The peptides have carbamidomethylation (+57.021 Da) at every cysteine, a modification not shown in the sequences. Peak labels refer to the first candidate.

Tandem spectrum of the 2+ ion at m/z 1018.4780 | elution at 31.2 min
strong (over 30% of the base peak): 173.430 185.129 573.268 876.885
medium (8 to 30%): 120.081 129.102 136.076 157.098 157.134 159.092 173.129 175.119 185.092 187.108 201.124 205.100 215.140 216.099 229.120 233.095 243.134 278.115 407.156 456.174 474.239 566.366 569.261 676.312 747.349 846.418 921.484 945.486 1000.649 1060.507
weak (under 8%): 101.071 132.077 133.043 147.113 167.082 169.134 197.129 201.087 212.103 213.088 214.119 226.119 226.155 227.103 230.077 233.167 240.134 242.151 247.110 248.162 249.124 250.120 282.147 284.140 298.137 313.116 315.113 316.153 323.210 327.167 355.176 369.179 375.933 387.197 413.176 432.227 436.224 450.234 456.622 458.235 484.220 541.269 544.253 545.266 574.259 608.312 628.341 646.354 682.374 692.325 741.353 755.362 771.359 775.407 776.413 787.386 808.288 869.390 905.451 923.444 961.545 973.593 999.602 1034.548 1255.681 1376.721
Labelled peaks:
175.12	y1
387.20	y3
545.27	y5
676.31	y6
747.35	y7
846.42	y8
945.49	y9
1060.51	y10
876.89	y17²⁺
185.13	b2
157.13	a2
216.10	int(GTG)
315.11	int(PGC)
133.04	imm. C(cam)
136.08	imm. Y
ID: ALVPGCGTGYDVVAMASPDR (good, 90%)
Modifications: only the fixed ones
Elemental formula: C86H138N24O29S2
Error: -4.3 ppm
Matched intensity: 24%
Bonds covered: 10 of 19
Observed mass: 2034.941 Da
Order not shown by the fragments: A1-L2, P4-Y10, A16-S17, P18-D19

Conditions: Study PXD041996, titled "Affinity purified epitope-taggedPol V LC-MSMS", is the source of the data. The sample was prepared from Arabidopsis thaliana. Conditions of this sample: strain: T87 cell line; material: cultured cells; genotype: stably expressing 3xFLAG-10xHis-NRPE1 and GFP; extract: anti-FLAG affinity purified Pol V complex; medium: JPL3 medium. Digestion protease: trypsin. Instrument: Q Exactive; fragmentation: HCD.